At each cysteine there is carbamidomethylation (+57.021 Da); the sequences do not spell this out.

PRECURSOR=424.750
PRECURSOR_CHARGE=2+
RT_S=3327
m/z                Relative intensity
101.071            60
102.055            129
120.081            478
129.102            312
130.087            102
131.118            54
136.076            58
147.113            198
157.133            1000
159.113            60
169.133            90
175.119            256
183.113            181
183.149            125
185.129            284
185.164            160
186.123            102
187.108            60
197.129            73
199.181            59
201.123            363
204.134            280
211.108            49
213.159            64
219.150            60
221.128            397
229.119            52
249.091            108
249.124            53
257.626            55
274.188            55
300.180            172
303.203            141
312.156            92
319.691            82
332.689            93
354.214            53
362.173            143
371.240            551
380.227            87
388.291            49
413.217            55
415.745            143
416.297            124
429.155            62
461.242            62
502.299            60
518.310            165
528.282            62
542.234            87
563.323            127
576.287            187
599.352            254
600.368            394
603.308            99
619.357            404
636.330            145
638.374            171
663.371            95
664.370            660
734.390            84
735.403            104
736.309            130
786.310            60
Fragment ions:
| m/z | ion |
|---|---|
| 129.102 | y1-H2O+ |
| 130.087 | y1-NH3+ |
| 147.113 | y1+ |
| 157.133 | a2+ |
| 185.129 | b2+ |
| 186.123 | y2-H2O+ |
| 187.108 | y2-NH3+ |
| 204.134 | y2+ |
| 303.203 | y3+ |
| 332.689 | y6++ |
| 362.173 | internal LTM(+15.99) |
| 380.227 | y7-H2O++ |
| 415.745 | precursor-H2O++ |
| 461.242 | internal TM(+15.99)LV |
| 528.282 | b5-H2O+ |
| 563.323 | y5+ |
| 600.368 | y6-CH4SO+ |
| 664.370 | y6+ |
Possible sequences:
  ALTM(+15.99)LVGK: near certain
Chemical formula: C37H69N9O11S
Calculated mass: 847.4837 Da
Cleavages seen: 5 of 7
Observed mass: 847.485 Da

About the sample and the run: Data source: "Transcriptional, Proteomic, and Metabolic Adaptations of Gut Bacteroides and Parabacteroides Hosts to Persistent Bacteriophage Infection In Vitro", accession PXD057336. The proteins were cleaved with trypsin. Which instrument and fragmentation? Orbitrap Exploris 480 and HCD.